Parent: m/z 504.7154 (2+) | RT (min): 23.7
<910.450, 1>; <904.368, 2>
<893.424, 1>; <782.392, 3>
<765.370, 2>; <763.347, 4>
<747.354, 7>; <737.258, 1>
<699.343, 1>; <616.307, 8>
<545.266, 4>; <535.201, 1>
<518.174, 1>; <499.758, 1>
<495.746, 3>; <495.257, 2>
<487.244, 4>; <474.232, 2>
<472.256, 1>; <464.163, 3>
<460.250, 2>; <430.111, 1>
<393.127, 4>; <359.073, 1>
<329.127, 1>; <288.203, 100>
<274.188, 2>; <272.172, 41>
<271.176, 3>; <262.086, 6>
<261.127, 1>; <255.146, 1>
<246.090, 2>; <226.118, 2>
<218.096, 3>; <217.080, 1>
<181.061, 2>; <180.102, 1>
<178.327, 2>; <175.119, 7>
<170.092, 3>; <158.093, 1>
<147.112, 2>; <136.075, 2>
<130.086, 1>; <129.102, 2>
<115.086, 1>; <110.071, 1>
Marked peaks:
m/z 175.119: y1 +R
m/z 272.172: y2 +P
m/z 474.232: y4 +SD
m/z 545.266: y5 +A
m/z 616.307: y6 +A
m/z 747.354: y7 +M
m/z 262.086: b2 +NM(+15.99)
m/z 393.127: b3 +M
m/z 464.163: b4 +A
m/z 535.201: b5 +A
m/z 737.258: b7 +SD
m/z 158.093: y1-17
m/z 255.146: y2-17
m/z 329.127: b3-64
m/z 518.174: b5-17
Leading candidate: NM(+15.99)MAASDPR
Reliability: tentative
Other possibilities: NMM(+15.99)AASDPR (tentative)
The peaks do not settle the modification site.
Precursor neutral mass: 1007.416 Da

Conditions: The study's record names Yarrowia lipolytica and Rhodotorula toruloides. Conditions of this sample: strain: IFO0880; material: cells; method: label-free data-dependent acquisition, Orbitrap Fusion Lumos. Proteolytic enzyme: trypsin. MS/MS fragmentation: HCD.